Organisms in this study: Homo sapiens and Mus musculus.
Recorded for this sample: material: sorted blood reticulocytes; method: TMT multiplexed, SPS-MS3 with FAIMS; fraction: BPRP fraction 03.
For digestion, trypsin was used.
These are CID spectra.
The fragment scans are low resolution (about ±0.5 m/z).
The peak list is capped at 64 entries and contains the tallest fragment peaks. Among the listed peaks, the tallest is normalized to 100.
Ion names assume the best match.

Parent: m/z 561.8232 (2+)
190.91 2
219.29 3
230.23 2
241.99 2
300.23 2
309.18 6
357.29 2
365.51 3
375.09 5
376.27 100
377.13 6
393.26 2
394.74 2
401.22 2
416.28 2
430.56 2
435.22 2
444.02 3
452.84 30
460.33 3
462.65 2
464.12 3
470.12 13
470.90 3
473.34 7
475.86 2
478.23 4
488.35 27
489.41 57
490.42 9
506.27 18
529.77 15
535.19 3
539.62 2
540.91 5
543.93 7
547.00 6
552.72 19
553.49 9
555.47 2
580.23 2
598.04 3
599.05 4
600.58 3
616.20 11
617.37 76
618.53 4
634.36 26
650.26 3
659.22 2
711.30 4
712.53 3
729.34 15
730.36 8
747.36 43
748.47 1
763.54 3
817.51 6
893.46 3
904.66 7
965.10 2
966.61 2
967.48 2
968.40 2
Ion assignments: {"376.27": "y1", "489.41": "y2", "617.37": "y3", "817.51": "y5", "904.66": "y6", "452.84": "y6 2+", "506.27": "b5", "634.36": "b6", "747.36": "b7", "375.09": "b4-H2O", "488.35": "b5-H2O", "616.20": "b6-H2O", "729.34": "b7-H2O", "478.23": "a5", "552.72": "prec-H2O 2+", "377.13": "y1 13C", "490.42": "y2 13C", "618.53": "y3 13C", "748.47": "b7 13C"}
Likeliest peptide: SMSSLQIK[TMT6plex]
Chance of being right: 99%
Elemental formula: C45[13C]4H88N11[15N]O15S
Calculated monoisotopic mass: 1121.6317 Da
Error: +0.1 ppm
Bonds covered: 5 of 7
Source protein: ATP-dependent RNA helicase DDX19A (Ddx19a, Q61655)
Location: 19-26
Residues whose order the peaks leave open: S1-M2, S4-L5